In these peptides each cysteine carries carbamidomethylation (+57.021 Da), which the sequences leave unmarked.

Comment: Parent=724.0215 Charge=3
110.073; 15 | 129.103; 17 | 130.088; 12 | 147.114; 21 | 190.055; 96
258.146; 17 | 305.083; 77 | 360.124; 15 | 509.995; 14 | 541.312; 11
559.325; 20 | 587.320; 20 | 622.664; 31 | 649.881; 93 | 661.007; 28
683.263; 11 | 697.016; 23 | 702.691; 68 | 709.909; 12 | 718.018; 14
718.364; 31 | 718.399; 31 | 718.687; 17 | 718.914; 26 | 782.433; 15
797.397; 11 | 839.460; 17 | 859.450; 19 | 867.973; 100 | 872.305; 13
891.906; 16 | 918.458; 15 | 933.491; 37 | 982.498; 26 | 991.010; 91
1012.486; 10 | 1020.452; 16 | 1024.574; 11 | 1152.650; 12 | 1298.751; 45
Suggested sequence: [+42.0106]-M[+15.9949]DMGNQHPSISRLQEIQK
Reliability: 99%
Chemical formula: C89H148N28O31S2; Cleavages seen: 8 of 17; From protein: BAG family molecular chaperone regulator 5 (BAG5, Q9UL15); Protein's organism: Homo sapiens; Neutral mass: 2169.043 Da; Order not shown by the fragments: Q6-H7, P8-E15, I16-Q17
Fragment ions: 110.073 = Imm-H; 129.103 = y1-18; 130.088 = y1-17; 147.114 = y1; 190.055 = b1; 258.146 = y2-17; 305.083 = b2; 541.312 = int. PSISR; 622.664 = y16^3+; 649.881 = y11^2+; 661.007 = y17^3+; 702.691 = prec-64^3+; 718.018 = prec-18^3+; 782.433 = y13^2+; 839.460 = y14^2+; 859.450 = y15-17^2+; 867.973 = y15^2+; 872.305 = b7; 891.906 = b15^2+; 933.491 = y16^2+; 982.498 = y17-17^2+; 991.010 = y17^2+; 1012.486 = b17^2+; 1298.751 = y11

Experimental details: Organism of origin: Homo sapiens. Proteins were subjected to digestion with trypsin. Fragmentation was done with HCD.